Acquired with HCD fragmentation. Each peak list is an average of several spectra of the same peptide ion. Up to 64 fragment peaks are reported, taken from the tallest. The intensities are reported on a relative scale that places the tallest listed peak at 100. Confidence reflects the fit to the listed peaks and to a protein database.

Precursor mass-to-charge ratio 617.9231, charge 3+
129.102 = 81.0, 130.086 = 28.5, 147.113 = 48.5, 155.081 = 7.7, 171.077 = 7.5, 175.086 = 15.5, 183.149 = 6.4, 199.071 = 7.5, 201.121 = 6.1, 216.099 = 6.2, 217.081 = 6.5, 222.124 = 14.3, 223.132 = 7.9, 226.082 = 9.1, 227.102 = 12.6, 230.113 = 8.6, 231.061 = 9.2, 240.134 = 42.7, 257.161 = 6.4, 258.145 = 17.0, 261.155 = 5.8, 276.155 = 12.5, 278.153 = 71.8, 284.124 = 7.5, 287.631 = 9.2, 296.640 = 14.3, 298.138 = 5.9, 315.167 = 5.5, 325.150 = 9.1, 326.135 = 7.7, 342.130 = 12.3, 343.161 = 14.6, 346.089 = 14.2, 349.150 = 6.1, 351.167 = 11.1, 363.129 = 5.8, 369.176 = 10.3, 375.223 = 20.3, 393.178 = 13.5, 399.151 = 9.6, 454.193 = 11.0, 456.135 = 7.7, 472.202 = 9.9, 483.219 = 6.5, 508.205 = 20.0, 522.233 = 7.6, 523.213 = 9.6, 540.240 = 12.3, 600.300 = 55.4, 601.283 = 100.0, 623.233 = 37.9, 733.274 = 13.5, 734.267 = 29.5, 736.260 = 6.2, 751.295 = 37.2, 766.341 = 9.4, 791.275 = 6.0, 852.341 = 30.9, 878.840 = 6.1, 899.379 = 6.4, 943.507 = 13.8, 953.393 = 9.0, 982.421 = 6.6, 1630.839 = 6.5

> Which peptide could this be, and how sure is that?
EKENGPEDTTQDDDMK (99%)

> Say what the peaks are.
129.10 y_1-H2O | 278.15 y_2 | 147.11 y_1 | 240.13 b_2-H2O | 623.23 y_5 | 751.30 y_6 | 852.34 y_7 | 734.27 y_6-NH3 | 130.09 y_1-NH3 | 508.21 y_4 | 258.15 b_2 | 346.09 int DDD | 393.18 y_3 | 227.10 int PE | 540.24 b_5-H2O | 342.13 int PED | 369.18 b_3-H2O | 399.15 int GPED | 766.34 b_7-H2O | 231.06 int DD | 953.39 y_8 | 230.11 int TQ | 155.08 int GP | 199.07 int DT-H2O | 284.12 int GPE | 982.42 b_9-H2O | 217.08 int DT | 483.22 b_4-H2O | 899.38 b_8

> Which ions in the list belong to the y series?
y1, y2, y3, y4, y5, y6, y7 and y8.

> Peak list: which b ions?
b2 and b8.